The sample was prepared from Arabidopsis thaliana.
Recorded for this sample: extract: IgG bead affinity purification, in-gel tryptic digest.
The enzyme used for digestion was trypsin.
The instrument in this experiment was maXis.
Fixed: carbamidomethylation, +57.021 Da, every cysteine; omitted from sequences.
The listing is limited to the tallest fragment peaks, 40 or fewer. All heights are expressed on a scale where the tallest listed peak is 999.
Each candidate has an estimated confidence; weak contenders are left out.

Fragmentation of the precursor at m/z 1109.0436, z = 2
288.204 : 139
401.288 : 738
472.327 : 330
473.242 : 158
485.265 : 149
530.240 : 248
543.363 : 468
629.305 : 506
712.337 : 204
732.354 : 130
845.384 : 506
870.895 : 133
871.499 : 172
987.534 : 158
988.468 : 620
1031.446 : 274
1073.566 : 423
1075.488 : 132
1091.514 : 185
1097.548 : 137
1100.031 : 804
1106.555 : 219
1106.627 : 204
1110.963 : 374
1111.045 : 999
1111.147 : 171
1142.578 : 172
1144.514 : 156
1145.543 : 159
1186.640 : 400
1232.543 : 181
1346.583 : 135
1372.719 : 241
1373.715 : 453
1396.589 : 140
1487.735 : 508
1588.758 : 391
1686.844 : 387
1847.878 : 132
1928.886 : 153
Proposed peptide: LQQCVTDGELSDDNVAALLR
Assignment confidence: 0.99
PTMs: only the fixed ones; Chemical formula: C91H153N27O35S; Explained intensity: 61%; Cleavages seen: 13 of 19; Measured neutral mass: 2216.073 Da
Explained peaks:
288.204 : 139 (y2)
401.288 : 738 (y3)
472.327 : 330 (y4)
473.242 : 158 (unknown)
485.265 : 149 (unknown)
530.240 : 248 (b4)
543.363 : 468 (y5)
629.305 : 506 (b5)
712.337 : 204 (b6-18)
732.354 : 130 (unknown)
845.384 : 506 (b7)
870.895 : 133 (unknown)
871.499 : 172 (y8)
987.534 : 158 (unknown)
988.468 : 620 (y18^2+)
1031.446 : 274 (b9)
1073.566 : 423 (y10)
1075.488 : 132 (unknown)
1091.514 : 185 (unknown)
1097.548 : 137 (unknown)
1100.031 : 804 (p-18^2+)
1106.555 : 219 (unknown)
1106.627 : 204 (unknown)
1110.963 : 374 (unknown)
1111.045 : 999 (unknown)
1111.147 : 171 (unknown)
1142.578 : 172 (unknown)
1144.514 : 156 (b10)
1145.543 : 159 (unknown)
1186.640 : 400 (y11)
1232.543 : 181 (unknown)
1346.583 : 135 (b12)
1372.719 : 241 (y13)
1373.715 : 453 (unknown)
1396.589 : 140 (unknown)
1487.735 : 508 (y14)
1588.758 : 391 (y15)
1686.844 : 387 (unknown)
1847.878 : 132 (y17)
1928.886 : 153 (unknown)